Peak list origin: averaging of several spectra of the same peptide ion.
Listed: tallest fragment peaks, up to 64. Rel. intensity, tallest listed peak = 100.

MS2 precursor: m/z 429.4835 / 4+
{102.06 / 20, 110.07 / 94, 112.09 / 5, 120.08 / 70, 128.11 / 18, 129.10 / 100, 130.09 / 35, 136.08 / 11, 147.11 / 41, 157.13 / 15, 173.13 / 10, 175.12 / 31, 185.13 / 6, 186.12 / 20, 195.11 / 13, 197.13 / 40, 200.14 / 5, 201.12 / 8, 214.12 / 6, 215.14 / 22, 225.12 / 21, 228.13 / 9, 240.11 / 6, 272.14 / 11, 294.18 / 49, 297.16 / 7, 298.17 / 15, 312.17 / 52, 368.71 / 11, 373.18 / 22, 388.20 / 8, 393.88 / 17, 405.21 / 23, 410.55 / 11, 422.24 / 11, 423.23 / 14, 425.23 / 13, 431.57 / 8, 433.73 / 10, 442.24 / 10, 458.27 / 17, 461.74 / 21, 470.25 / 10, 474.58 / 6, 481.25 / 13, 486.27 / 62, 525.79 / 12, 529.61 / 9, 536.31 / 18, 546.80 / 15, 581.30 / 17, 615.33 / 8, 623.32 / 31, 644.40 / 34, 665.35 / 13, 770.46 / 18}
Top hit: RDTLHLEGKELEFK
Reliability: almost certain
Theoretical neutral mass: 1713.9050 Da | Share of listed intensity explained: 76% | Residues whose order the peaks leave open: R1-D2, E7-G8
Fragment annotation: 102.06 imm. E | 110.07 imm. H | 112.09 imm. R-NH3 | 120.08 imm. F | 129.10 y1-H2O | 130.09 y1-NH3 | 147.11 y1 | 186.12 internal GK | 197.13 internal TL-H2O | 215.14 internal TL | 272.14 b2 | 294.18 y2 | 312.17 b5²⁺ | 368.71 b6²⁺ | 373.18 b3 | 393.88 b10³⁺ | 405.21 y3-H2O | 410.55 y10³⁺ | 423.23 y3 | 425.23 p-NH3⁴⁺ | 431.57 b11³⁺ | 458.27 a4 | 461.74 b8²⁺ | 474.58 b12³⁺ | 481.25 y8-H2O²⁺ | 486.27 b4 | 525.79 b9²⁺ | 536.31 y4 | 546.80 y9²⁺ | 581.30 b10-H2O²⁺ | 615.33 y10²⁺ | 623.32 b5 | 665.35 y5

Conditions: Taxonomy: Escherichia coli. Fragmentation mode: HCD.